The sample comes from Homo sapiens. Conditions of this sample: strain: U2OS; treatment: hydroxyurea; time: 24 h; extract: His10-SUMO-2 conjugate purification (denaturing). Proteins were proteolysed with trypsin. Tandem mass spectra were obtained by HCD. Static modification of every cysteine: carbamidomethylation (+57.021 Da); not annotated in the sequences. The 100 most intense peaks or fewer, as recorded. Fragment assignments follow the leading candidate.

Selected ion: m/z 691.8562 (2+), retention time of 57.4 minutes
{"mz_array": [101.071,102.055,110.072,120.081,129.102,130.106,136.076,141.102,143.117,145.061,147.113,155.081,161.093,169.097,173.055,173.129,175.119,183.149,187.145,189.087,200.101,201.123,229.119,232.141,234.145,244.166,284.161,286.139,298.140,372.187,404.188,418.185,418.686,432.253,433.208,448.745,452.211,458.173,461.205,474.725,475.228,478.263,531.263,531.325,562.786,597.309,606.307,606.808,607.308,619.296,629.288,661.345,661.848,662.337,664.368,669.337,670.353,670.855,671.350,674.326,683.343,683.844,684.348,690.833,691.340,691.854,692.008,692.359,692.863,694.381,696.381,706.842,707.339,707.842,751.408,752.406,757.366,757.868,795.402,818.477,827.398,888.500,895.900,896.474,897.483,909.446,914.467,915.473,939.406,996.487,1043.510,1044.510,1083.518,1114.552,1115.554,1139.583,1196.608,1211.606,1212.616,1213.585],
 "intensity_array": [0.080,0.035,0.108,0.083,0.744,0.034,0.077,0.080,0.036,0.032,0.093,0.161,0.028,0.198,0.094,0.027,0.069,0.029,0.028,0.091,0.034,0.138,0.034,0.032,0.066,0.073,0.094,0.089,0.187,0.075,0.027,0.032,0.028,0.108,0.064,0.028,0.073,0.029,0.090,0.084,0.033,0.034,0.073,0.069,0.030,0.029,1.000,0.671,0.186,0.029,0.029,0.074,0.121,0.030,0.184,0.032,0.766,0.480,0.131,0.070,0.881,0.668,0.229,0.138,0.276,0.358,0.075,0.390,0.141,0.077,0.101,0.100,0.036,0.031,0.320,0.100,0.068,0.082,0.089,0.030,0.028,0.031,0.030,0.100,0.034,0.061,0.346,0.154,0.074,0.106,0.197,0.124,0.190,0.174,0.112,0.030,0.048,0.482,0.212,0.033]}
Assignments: 606.307 -> y11++, 683.343 -> p-NH3++, 606.808 -> y11++ isotope, 683.844 -> p-NH3++ isotope, 1211.606 -> y11, 692.359 -> p++ isotope, 691.854 -> p++, 914.467 -> y8, 751.408 -> y7, 684.348 -> p-NH3++ 2nd isotope, 1212.616 -> y11 isotope, 169.097 -> int. PA, 1043.510 -> y9, 298.140 -> int. PAE, 607.308 -> y11++ 2nd isotope, 1114.552 -> y10, 915.473 -> y8 isotope, 692.863 -> p++ 2nd isotope, 201.123 -> int. SL, 1044.510 -> y9 isotope, 1115.554 -> y10 isotope, 432.253 -> y4, 752.406 -> y7 isotope, 896.474 -> y8-H2O, 461.205 -> int. PAEY, 141.102 -> int. PA-CO, 136.076 -> imm Y, 694.381 -> y6, 452.211 -> b4-NH3, 175.119 -> y1, 531.325 -> y5, 102.055 -> imm E, 897.483 -> y8-H2O isotope, 232.141 -> y2, 418.185 -> b7-NH3++, 597.309 -> y11-H2O++, 418.686 -> b7-NH3++ isotope, 173.129 -> int. SL-CO
Possible identities: {"[Carbamyl]-KPAEYGYVSLGR": 0.99}
Modified residues: carbamylation on the N-terminus
Elemental formula: C62H95N17O19
Calculated monoisotopic mass: 1381.6990 Da
Mass error: -0.8 ppm
Intensity explained: 57%
Source protein: CCAAT/enhancer-binding protein beta (CEBPB, P17676)
Residues: 133-144
Protein's organism: Homo sapiens
Observed mass: 1381.698 Da
Residues whose order the peaks leave open: S9-L10